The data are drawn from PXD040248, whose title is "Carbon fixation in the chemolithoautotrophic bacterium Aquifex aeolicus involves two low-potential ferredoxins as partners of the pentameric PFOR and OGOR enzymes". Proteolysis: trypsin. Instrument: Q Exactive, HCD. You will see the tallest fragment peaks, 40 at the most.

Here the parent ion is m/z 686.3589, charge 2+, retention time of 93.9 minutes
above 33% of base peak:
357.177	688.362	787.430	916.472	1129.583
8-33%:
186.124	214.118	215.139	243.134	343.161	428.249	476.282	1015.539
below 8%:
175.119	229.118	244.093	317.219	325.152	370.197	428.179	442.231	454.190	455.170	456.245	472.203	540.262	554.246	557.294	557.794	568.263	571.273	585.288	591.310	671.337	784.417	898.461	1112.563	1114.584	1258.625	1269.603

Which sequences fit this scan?
IENVEVPDSLTR
Match probability: 99%

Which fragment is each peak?
688.362,y6
916.472,y8
787.430,y7
357.177,b3
1129.583,y10
243.134,b2
476.282,y4
215.139,a2
1015.539,y9
186.124,internal-NV-28
343.161,internal-ENV
214.118,internal-NV
428.249,a4
456.245,b4
671.337,y6-17
898.461,y8-18
244.093,internal-EN
585.288,b5
472.203,internal-ENVE
1258.625,y11
229.118,internal-VE
557.294,a5
175.119,y1
325.152,internal-ENV-18
1112.563,y10-17
568.263,b5-17
442.231,internal-NVEV
591.310,y5

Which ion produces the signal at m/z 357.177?
m/z 357.177 represents b3, namely the first 3 residues (IEN), charge 1+.

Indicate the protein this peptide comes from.
CRISPR type III-B/RAMP module-associated protein Cmr5 (aq_384, O66705), residues 85 to 96.

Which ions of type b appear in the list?
b2, b3, b4 and b5.

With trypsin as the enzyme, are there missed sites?
Missed sites: 0.